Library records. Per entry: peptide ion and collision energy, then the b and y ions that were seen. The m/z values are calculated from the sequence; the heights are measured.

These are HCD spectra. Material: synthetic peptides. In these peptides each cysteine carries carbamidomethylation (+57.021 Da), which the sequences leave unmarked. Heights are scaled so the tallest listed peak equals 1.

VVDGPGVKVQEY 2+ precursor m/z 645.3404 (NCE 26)
182.081=0.850 "y1"
199.144=0.581 "b2"
311.124=0.114 "y2"
314.171=0.172 "b3"
371.193=0.102 "b4"
554.803=0.088 "b11(2+)"
595.806=0.099 "y11(2+)"
624.335=0.309 "b7"
666.346=0.245 "y5"
822.436=0.107 "y7"
851.499=0.145 "b9"
919.488=0.414 "y8"
976.510=0.460 "y9"
979.557=0.330 "b10"
1091.537=1.000 "y10"

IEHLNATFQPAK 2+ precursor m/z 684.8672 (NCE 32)
147.113=0.206 "y1"
218.150=0.103 "y2"
243.134=0.053 "b2"
315.203=1.000 "y3"
380.193=0.760 "b3"
443.261=0.061 "y4"
463.740=0.013 "b8(2+)"
493.277=0.151 "b4"
527.769=0.025 "b9(2+)"
563.804=0.769 "y10(2+)"
590.330=0.070 "y5"
607.320=0.092 "b5"
628.325=0.097 "y11(2+)"
678.357=0.113 "b6"
691.377=0.124 "y6"
762.414=0.168 "y7"
779.405=0.089 "b7"
876.457=0.527 "y8"
926.473=0.078 "b8"
989.541=0.357 "y9"
1054.532=0.180 "b9"
1126.600=0.092 "y10"
1222.621=0.017 "b11"
1255.643=0.008 "y11"

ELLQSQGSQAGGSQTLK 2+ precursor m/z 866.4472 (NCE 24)
147.113=0.183 "y1"
243.134=0.413 "b2"
260.197=0.095 "y2"
356.218=0.243 "b3"
361.245=0.139 "y3"
484.277=0.237 "b4"
571.309=0.197 "b5"
633.357=0.161 "y6"
688.842=0.377 "y14(2+)"
690.378=0.479 "y7"
699.367=0.189 "b6"
745.384=0.478 "y15(2+)"
761.415=0.460 "y8"
889.474=0.236 "y9"
976.506=0.302 "y10"
1033.527=1.000 "y11"
1161.586=0.406 "y12"
1248.618=0.817 "y13"
1376.676=0.200 "y14"

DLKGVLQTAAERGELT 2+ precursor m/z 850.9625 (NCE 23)
229.118=0.019 "b2"
233.150=0.022 "y2"
357.213=0.086 "b3"
414.235=0.096 "b4"
419.214=0.011 "y4"
513.303=0.361 "b5"
575.315=0.098 "y5"
626.387=0.171 "b6"
641.859=0.102 "b12(2+)"
670.370=0.032 "b13(2+)"
704.357=0.073 "y6"
734.891=0.435 "b14(2+)"
736.907=0.508 "y14(2+)"
754.446=0.116 "b7"
775.394=0.120 "y7"
791.433=1.000 "b15(2+)"
793.449=0.689 "y15(2+)"
846.432=0.134 "y8"
855.493=0.060 "b8"
926.531=0.051 "b9"
947.479=0.184 "y9"
997.568=0.023 "b10"
1075.538=0.148 "y10"
1126.610=0.038 "b11"
1188.622=0.208 "y11"
1287.690=0.020 "y12"
1344.712=0.066 "y13"

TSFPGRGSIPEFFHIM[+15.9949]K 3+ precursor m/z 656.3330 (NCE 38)
147.113=0.711 "y1"
189.087=0.806 "b2"
294.148=1.000 "y2"
407.232=0.535 "y3"
433.208=0.088 "b4"
500.764=0.140 "b10(2+)"
544.291=0.436 "y4"
565.285=0.103 "b11(2+)"
646.331=0.151 "b6"
691.360=0.304 "y5"
790.384=0.991 "b8"
816.422=0.096 "y14(2+)"
838.428=0.353 "y6"
903.468=0.723 "b9"
1000.521=0.438 "b10"
1064.523=0.132 "y8"
1129.564=0.151 "b11"

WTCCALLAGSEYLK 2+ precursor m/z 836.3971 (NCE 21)
147.113=0.182 "y1"
260.197=0.098 "y2"
288.134=0.234 "b2"
423.260=0.107 "y3"
448.165=0.122 "b3"
552.303=0.076 "y4"
608.196=0.086 "b4"
639.335=0.118 "y5"
679.233=0.144 "b5"
692.834=0.923 "y12(2+)"
696.356=0.956 "y6"
743.357=0.128 "y13(2+)"
767.393=1.000 "y7"
792.317=0.286 "b6"
880.477=0.750 "y8"
905.401=0.253 "b7"
976.438=0.274 "b8"
993.562=0.392 "y9"
1033.459=0.040 "b9"
1064.599=0.274 "y10"
1120.491=0.023 "b10"
1224.629=0.302 "y11"
1249.534=0.029 "b11"
1384.660=0.394 "y12"
1412.597=0.032 "b12"
1485.708=0.091 "y13"
1525.681=0.060 "b13"

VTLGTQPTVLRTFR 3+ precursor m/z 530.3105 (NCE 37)
175.119=0.148 "y1"
201.123=0.212 "b2"
322.187=0.014 "y2"
423.235=0.047 "y3"
495.298=0.319 "y8(2+)"
559.327=0.093 "y9(2+)"
579.336=0.024 "y4"
609.851=0.128 "y10(2+)"
638.362=1.000 "y11(2+)"
692.420=0.024 "y5"
694.904=0.762 "y12(2+)"
745.428=0.306 "y13(2+)"
892.536=0.017 "y7"
989.589=0.117 "y8"

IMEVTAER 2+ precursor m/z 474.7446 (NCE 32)
175.119=0.098 "y1"
238.627=0.014 "y4(2+)"
245.132=0.164 "b2"
304.162=0.025 "y2"
374.174=0.069 "b3"
375.199=0.057 "y3"
418.203=0.010 "y7(2+)"
473.243=0.003 "b4"
476.246=0.253 "y4"
575.315=0.356 "y5"
704.357=1.000 "y6"
835.398=0.423 "y7"

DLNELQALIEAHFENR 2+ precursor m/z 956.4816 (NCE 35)
175.119=0.137 "y1"
229.118=0.437 "b2"
289.162=0.406 "y2"
343.161=0.699 "b3"
418.204=0.195 "y3"
472.204=1.000 "b4"
508.251=0.028 "y8(2+)"
564.793=0.039 "y9(2+)"
565.273=0.344 "y4"
585.288=0.213 "b5"
600.312=0.035 "y10(2+)"
664.341=0.036 "y11(2+)"
702.332=0.373 "y5"
713.346=0.076 "b6"
720.883=0.045 "y12(2+)"
773.369=0.538 "y6"
784.384=0.200 "b7"
785.405=0.045 "y13(2+)"
842.426=0.028 "y14(2+)"
897.468=0.053 "b8"
898.968=0.006 "y15(2+)"
902.411=0.675 "y7"
1010.552=0.011 "b9"
1015.496=0.683 "y8"
1128.580=0.564 "y9"
1139.594=0.018 "b10"
1199.617=0.730 "y10"
1210.631=0.007 "b11"
1327.675=0.611 "y11"
1347.690=0.010 "b12"
1440.759=0.226 "y12"
1494.759=0.004 "b13"
1569.802=0.059 "y13"
1623.801=0.005 "b14"
1683.845=0.015 "y14"

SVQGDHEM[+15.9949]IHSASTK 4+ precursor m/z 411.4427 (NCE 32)
147.113=0.656 "y1"
187.108=0.506 "b2"
248.160=0.293 "y2"
315.664=0.357 "y6(2+)"
335.193=0.284 "y3"
372.206=0.042 "y7(2+)"
386.185=0.093 "y10(3+)"
406.230=0.244 "y4"
424.528=0.027 "y11(3+)"
443.535=0.136 "y12(3+)"
445.724=0.028 "y8(2+)"
493.262=1.000 "y5"
507.221=0.044 "b9(2+)"
510.245=0.048 "y9(2+)"
575.751=0.020 "b10(2+)"
578.774=0.083 "y10(2+)"
624.274=0.100 "b6"
630.321=0.399 "y6"
636.288=0.037 "y11(2+)"
664.799=0.089 "y12(2+)"
743.405=0.085 "y7"
1019.483=0.035 "y9"

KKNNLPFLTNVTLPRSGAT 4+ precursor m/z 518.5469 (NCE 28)
120.066=0.073 "y1"
129.102=0.030 "b2(2+)"
186.124=0.015 "b3(2+)"
191.103=0.004 "y2"
246.132=0.006 "y5(2+)"
257.197=0.005 "b2"
294.659=0.100 "y6(2+)"
299.687=0.037 "b5(2+)"
348.214=0.008 "b6(2+)"
351.201=0.012 "y7(2+)"
371.240=0.006 "b3"
421.748=0.031 "b7(2+)"
457.598=0.019 "b12(3+)"
478.290=0.050 "b8(2+)"
485.283=0.011 "b4"
491.257=0.017 "y5"
528.814=0.047 "b9(2+)"
585.835=0.373 "b10(2+)"
588.310=1.000 "y6"
598.367=0.082 "b5"
635.369=0.137 "b11(2+)"
651.374=0.004 "b18(3+)"
685.893=0.090 "b12(2+)"
695.420=0.008 "b6"
701.394=0.190 "y7"
737.407=0.007 "y14(2+)"
742.435=0.008 "b13(2+)"
802.442=0.175 "y8"
842.488=0.018 "b7"
901.510=0.007 "y9"
912.528=0.004 "b16(2+)"
955.572=0.019 "b8"
1056.620=0.013 "b9"
1170.663=0.006 "b10"

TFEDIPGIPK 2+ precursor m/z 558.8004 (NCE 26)
147.113=0.187 "y1"
244.166=0.665 "y2"
249.123=0.875 "b2"
256.166=0.056 "y5(2+)"
378.166=0.107 "b3"
414.271=0.024 "y4"
434.742=0.021 "y8(2+)"
493.193=0.168 "b4"
508.277=0.128 "y9(2+)"
511.324=0.666 "y5"
606.277=0.076 "b5"
624.408=0.134 "y6"
739.435=0.353 "y7"
868.477=1.000 "y8"
873.435=0.063 "b8"